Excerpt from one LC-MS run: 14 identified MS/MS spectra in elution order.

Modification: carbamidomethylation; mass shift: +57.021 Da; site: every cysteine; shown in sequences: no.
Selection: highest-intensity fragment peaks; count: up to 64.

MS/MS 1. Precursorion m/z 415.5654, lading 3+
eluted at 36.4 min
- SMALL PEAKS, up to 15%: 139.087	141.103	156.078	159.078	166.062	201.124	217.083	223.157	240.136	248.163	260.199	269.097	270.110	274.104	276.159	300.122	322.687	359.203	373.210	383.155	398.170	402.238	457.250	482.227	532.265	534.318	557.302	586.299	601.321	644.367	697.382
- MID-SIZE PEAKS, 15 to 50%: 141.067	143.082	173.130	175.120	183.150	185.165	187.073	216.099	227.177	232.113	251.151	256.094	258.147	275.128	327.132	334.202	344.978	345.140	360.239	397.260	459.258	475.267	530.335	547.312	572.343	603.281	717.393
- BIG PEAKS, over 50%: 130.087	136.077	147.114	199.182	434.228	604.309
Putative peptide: LKEETPIGTEK
Estimated probability: 99%
Fragment matches: 147.114 = y1, 276.159 = y2, 434.228 = y4, 547.312 = y5, 644.367 = y6, 322.687 = y6²⁺, 373.210 = y7²⁺, 601.321 = b5, 130.087 = y1-NH3, 258.147 = y2-H2O, 557.302 = y10-H2O²⁺

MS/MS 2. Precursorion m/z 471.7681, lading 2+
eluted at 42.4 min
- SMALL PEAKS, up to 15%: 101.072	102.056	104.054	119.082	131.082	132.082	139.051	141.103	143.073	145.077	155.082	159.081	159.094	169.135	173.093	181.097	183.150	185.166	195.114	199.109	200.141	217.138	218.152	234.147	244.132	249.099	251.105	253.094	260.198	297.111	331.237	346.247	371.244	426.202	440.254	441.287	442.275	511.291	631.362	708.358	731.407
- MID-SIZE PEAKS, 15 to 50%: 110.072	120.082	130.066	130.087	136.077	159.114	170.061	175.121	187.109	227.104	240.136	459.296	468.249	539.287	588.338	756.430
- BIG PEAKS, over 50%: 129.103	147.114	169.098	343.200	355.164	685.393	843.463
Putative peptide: VSAPEQLAK
Estimated probability: 99%
Fragment matches: 147.114 = y1, 218.152 = y2, 331.237 = y3, 459.296 = y4, 588.338 = y5, 685.393 = y6, 343.200 = y6²⁺, 756.430 = y7, 843.463 = y8, 187.109 = b2, 129.103 = y1-H2O, 130.087 = y1-NH3, 200.141 = y2-H2O, 441.287 = y4-H2O, 169.098 = b2-H2O, 240.136 = b3-H2O, 708.358 = b7-NH3, 159.114 = a2, 199.109 = int PE-CO, 227.104 = int PE, 355.164 = int PEQ, 426.202 = int APEQ, 468.249 = int PEQL, 539.287 = int PEQLA, 101.072 = Q immonium, 102.056 = E immonium

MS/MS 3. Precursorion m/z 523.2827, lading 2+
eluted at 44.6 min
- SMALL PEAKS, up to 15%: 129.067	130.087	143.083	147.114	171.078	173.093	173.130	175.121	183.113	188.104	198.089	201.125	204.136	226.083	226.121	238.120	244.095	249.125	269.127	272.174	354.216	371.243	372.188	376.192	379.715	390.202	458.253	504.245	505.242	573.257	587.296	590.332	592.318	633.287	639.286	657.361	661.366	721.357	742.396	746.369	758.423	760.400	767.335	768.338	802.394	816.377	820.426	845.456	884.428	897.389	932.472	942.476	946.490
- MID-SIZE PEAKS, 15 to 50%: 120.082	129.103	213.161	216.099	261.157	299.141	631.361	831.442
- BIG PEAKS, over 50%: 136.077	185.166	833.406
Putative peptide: VISLENENK
Estimated probability: 99%
Fragment matches: 147.114 = y1, 261.157 = y2, 390.202 = y3, 504.245 = y4, 633.287 = y5, 746.369 = y6, 833.406 = y7, 946.490 = y8, 213.161 = b2, 129.103 = y1-H2O, 130.087 = y1-NH3, 372.188 = y3-H2O, 816.377 = y7-NH3, 185.166 = a2
Apparently also in the isolation window: LSSPATLNSR/2 at m/z 523.29, with 175.121 = y1, 201.125 = b2, 590.332 = y5, 661.366 = y6, 758.423 = y7, 845.456 = y8

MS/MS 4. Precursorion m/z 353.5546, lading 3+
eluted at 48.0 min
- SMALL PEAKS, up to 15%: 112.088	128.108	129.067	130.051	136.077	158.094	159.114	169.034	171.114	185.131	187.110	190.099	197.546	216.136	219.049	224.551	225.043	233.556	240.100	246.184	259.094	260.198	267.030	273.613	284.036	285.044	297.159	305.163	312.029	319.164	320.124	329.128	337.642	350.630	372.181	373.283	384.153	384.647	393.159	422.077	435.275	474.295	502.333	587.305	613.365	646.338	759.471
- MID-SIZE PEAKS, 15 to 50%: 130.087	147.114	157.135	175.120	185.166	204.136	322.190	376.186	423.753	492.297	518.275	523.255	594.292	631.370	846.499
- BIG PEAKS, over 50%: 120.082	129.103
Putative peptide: LVSKEELLK
Estimated probability: 99%
Fragment matches: 147.114 = y1, 260.198 = y2, 373.283 = y3, 631.370 = y5, 759.471 = y6, 846.499 = y7, 423.753 = y7²⁺, 129.103 = y1-H2O, 130.087 = y1-NH3, 613.365 = y5-H2O, 185.166 = a2, 372.181 = int EEL
Apparently also in the isolation window: LAFGDGK/2 at m/z 354.19, with 185.131 = b2, 204.136 = y2, 319.164 = y3, 376.186 = y4, 523.255 = y5, 594.292 = y6

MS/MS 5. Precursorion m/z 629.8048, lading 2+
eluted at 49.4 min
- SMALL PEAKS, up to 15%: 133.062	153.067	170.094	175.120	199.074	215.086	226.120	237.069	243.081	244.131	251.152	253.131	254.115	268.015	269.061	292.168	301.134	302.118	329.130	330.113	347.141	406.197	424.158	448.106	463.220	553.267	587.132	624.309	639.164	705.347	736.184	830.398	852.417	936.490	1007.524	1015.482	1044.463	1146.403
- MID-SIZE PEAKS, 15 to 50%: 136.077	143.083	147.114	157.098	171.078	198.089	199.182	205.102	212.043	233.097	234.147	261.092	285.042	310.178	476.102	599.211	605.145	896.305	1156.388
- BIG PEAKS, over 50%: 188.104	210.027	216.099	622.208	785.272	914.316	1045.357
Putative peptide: DKYFLESNDK
Estimated probability: 90%
Fragment matches: 147.114 = y1, 463.220 = y4, 705.347 = y6, 852.417 = y7, 1015.482 = y8, 244.131 = b2, 226.120 = b2-H2O, 136.077 = Y immonium

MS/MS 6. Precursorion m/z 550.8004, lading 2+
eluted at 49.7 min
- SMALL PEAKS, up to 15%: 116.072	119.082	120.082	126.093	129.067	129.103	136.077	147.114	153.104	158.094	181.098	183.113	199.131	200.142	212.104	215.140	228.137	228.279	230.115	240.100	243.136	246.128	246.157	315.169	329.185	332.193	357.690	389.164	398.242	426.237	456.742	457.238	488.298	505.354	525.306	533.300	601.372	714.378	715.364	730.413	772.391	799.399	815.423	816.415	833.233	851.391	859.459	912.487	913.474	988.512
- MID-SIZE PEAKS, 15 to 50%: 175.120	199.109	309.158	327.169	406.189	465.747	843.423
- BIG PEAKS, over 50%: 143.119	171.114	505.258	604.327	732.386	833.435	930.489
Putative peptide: AVPTQVVCAR
Estimated probability: 99%
Fragment matches: 175.120 = y1, 246.157 = y2, 406.189 = y3, 505.258 = y4, 604.327 = y5, 732.386 = y6, 833.435 = y7, 930.489 = y8, 465.747 = y8²⁺, 171.114 = b2, 158.094 = y1-NH3, 389.164 = y3-NH3, 715.364 = y6-NH3, 815.423 = y7-H2O, 816.415 = y7-NH3, 456.742 = y8-H2O²⁺, 457.238 = y8-NH3²⁺, 153.104 = b2-H2O, 143.119 = a2, 181.098 = int PT-H2O, 199.109 = int PT, 200.142 = int QV-CO, 212.104 = int TQ-H2O, 228.137 = int QV, 230.115 = int TQ, 309.158 = int PTQ-H2O, 327.169 = int PTQ, 329.185 = int TQV, 426.237 = int VPTQ, 525.306 = int PTQVV

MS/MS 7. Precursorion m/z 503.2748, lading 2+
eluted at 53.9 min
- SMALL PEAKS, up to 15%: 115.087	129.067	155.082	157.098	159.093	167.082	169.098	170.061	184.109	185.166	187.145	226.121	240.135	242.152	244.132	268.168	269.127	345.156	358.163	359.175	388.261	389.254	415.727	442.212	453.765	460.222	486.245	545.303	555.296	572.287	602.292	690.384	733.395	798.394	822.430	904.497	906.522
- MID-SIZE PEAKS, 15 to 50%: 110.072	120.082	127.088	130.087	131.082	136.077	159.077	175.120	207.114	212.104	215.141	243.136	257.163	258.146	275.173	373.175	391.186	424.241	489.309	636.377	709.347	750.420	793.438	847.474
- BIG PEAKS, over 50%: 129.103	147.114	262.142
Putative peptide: TGPNFTIQK
Estimated probability: 99%
Fragment matches: 147.114 = y1, 275.173 = y2, 388.261 = y3, 489.309 = y4, 636.377 = y5, 750.420 = y6, 847.474 = y7, 424.241 = y7²⁺, 904.497 = y8, 159.077 = b2, 129.103 = y1-H2O, 130.087 = y1-NH3, 257.163 = y2-H2O, 258.146 = y2-NH3, 733.395 = y6-NH3, 415.727 = y7-NH3²⁺, 131.082 = a2, 269.127 = int GPN, 359.175 = int PNF, 460.222 = int PNFT, 120.082 = F immonium

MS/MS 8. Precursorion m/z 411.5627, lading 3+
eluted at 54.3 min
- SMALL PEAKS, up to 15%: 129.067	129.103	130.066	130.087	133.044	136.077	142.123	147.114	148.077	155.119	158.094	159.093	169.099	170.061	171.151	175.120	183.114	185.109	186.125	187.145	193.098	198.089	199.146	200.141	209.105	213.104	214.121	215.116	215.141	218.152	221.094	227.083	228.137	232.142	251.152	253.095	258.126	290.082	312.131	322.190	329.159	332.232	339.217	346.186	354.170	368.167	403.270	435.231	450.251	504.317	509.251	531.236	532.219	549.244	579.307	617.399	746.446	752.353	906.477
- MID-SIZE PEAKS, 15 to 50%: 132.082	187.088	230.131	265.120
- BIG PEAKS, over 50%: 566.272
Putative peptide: VNICELTAGKK
Estimated probability: 90%
Fragment matches: 147.114 = y1, 332.232 = y3, 403.270 = y4, 504.317 = y5, 617.399 = y6, 746.446 = y7, 906.477 = y8, 214.121 = b2, 129.103 = y1-H2O, 130.087 = y1-NH3, 186.125 = a2, 133.044 = C(cam) immonium

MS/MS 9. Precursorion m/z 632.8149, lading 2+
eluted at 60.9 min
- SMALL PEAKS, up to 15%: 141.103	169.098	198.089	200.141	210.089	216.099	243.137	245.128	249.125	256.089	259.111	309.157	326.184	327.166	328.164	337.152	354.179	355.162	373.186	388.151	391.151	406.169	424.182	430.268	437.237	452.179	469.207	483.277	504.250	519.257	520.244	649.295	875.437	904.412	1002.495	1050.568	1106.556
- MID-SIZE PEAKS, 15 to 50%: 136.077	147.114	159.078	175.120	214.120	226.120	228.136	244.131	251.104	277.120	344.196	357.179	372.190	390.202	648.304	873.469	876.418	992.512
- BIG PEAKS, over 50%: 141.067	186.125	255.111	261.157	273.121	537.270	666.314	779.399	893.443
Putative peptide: GTNVNLEFENK
Estimated probability: 99%
Fragment matches: 147.114 = y1, 261.157 = y2, 390.202 = y3, 537.270 = y4, 666.314 = y5, 779.399 = y6, 893.443 = y7, 992.512 = y8, 1106.556 = y9, 159.078 = b2, 273.121 = b3, 372.190 = b4, 875.437 = b8, 244.131 = y2-NH3, 519.257 = y4-H2O, 520.244 = y4-NH3, 648.304 = y5-H2O, 876.418 = y7-NH3, 141.067 = b2-H2O, 255.111 = b3-H2O, 354.179 = b4-H2O, 355.162 = b4-NH3, 469.207 = b5-NH3, 245.128 = a3, 344.196 = a4, 186.125 = int NV-CO, 198.089 = int TN-H2O, 200.141 = int NL-CO, 214.120 = int NV, 216.099 = int TN, 228.136 = int NL, 243.137 = int LE, 249.125 = int EF-CO, 259.111 = int EF-H2O, 277.120 = int EF, 328.164 = int NVN, 357.179 = int NLE, 504.250 = int NLEF

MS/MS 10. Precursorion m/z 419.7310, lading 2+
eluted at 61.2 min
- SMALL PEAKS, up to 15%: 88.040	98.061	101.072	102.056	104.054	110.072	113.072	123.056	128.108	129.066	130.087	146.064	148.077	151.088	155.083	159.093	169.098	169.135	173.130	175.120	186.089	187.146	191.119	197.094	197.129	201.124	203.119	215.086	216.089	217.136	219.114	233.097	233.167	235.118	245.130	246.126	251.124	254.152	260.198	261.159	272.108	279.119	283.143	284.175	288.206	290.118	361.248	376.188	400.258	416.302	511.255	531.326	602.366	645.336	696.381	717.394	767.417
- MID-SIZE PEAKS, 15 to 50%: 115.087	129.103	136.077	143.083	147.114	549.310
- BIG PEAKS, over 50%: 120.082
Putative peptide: AAFMGTLK
Estimated probability: 99%
Fragment matches: 147.114 = y1, 260.198 = y2, 361.248 = y3, 549.310 = y5, 696.381 = y6, 767.417 = y7, 143.083 = b2, 129.103 = y1-H2O, 130.087 = y1-NH3, 400.258 = y4-H2O, 201.124 = y4-NH3²⁺, 115.087 = a2, 191.119 = int AF-CO, 219.114 = int AF, 251.124 = int FM-CO, 272.108 = int MGT-H2O, 279.119 = int FM, 290.118 = int MGT, 104.054 = M immonium, 120.082 = F immonium

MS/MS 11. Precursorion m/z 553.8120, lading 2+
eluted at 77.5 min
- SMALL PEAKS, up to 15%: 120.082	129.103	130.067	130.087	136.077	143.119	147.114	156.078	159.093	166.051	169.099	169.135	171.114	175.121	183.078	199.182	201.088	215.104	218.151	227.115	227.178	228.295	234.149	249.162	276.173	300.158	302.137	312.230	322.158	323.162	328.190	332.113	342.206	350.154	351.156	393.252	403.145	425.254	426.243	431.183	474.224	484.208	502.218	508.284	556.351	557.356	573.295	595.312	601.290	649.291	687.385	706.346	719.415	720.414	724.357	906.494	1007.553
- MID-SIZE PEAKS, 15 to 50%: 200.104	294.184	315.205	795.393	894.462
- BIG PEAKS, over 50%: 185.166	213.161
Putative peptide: VLVAESDVFK
Estimated probability: 99%
Fragment matches: 147.114 = y1, 294.184 = y2, 393.252 = y3, 508.284 = y4, 595.312 = y5, 724.357 = y6, 795.393 = y7, 894.462 = y8, 1007.553 = y9, 213.161 = b2, 312.230 = b3, 129.103 = y1-H2O, 130.087 = y1-NH3, 276.173 = y2-H2O, 706.346 = y6-H2O, 185.166 = a2, 143.119 = int VA-CO, 171.114 = int VA, 183.078 = int AE-H2O, 201.088 = int AE, 215.104 = int DV, 300.158 = int VAE, 302.137 = int SDV, 332.113 = int ESD, 431.183 = int ESDV, 120.082 = F immonium

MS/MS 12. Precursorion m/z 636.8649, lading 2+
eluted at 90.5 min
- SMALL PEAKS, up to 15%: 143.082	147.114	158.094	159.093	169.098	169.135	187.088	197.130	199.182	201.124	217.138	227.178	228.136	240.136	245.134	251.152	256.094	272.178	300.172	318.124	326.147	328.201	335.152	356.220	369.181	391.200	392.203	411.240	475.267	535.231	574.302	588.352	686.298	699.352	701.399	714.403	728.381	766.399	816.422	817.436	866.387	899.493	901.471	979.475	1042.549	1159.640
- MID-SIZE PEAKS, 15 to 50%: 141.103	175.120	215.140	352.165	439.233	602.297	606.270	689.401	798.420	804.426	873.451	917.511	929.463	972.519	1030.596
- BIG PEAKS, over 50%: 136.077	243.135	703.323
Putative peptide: IEIIDTITQAR
Estimated probability: 99%
Fragment matches: 175.120 = y1, 475.267 = y4, 588.352 = y5, 689.401 = y6, 804.426 = y7, 917.511 = y8, 1030.596 = y9, 1159.640 = y10, 243.135 = b2, 356.220 = b3, 158.094 = y1-NH3, 899.493 = y8-H2O, 215.140 = a2
Apparently also in the isolation window: TSHLYPVMLYPAAECR/3 at m/z 636.64, with 326.147 = b3, 335.152 = y2, 439.233 = b4, 535.231 = y4, 602.297 = b5, 606.270 = y5, 699.352 = b6, 703.323 = y6, 798.420 = b7, 866.387 = y7, 929.463 = b8, 979.475 = y8, 1042.549 = b9

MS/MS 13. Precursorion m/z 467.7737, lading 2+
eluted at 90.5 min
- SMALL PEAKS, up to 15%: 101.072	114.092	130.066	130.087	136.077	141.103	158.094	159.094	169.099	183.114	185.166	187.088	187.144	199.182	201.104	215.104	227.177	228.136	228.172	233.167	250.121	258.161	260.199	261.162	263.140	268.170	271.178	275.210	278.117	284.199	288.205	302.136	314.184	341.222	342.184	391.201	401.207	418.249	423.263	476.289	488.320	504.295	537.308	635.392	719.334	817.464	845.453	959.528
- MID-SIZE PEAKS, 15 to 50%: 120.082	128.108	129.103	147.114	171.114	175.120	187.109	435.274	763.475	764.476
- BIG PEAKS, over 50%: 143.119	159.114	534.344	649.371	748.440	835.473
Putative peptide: VSVDVFLR
Estimated probability: 99%
Fragment matches: 175.120 = y1, 288.205 = y2, 435.274 = y3, 534.344 = y4, 649.371 = y5, 748.440 = y6, 835.473 = y7, 187.109 = b2, 401.207 = b4, 158.094 = y1-NH3, 271.178 = y2-NH3, 418.249 = y3-NH3, 817.464 = y7-H2O, 169.099 = b2-H2O, 268.170 = b3-H2O, 159.114 = a2, 215.104 = int VD, 233.167 = int FL-CO, 261.162 = int FL, 302.136 = int SVD, 120.082 = F immonium

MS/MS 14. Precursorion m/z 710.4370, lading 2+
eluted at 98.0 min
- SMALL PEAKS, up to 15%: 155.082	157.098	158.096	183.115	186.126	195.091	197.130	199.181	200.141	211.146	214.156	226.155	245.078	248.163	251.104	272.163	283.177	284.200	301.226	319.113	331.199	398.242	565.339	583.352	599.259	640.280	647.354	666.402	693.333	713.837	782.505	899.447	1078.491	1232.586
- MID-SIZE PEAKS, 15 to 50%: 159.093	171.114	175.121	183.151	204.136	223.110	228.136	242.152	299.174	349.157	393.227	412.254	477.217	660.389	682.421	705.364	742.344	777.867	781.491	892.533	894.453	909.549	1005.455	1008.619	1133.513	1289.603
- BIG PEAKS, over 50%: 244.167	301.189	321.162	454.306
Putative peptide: IGLQVQVVEPLPK
Estimated probability: 99%
Fragment matches: 244.167 = y2, 454.306 = y4, 583.352 = y5, 682.421 = y6, 781.491 = y7, 909.549 = y8, 1008.619 = y9, 171.114 = b2, 284.200 = b3, 412.254 = b4, 226.155 = y2-H2O, 565.339 = y5-H2O, 892.533 = y8-NH3, 299.174 = int GLQ, 398.242 = int GLQV

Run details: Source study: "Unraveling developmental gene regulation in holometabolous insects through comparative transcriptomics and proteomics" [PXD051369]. The sample comes from Bombyx mori. Sample conditions: material: whole animal; time: egg, freshly laid (white); stage: egg. The peptides result from digestion with trypsin. Instrument and fragmentation method: Orbitrap Exploris 480, HCD.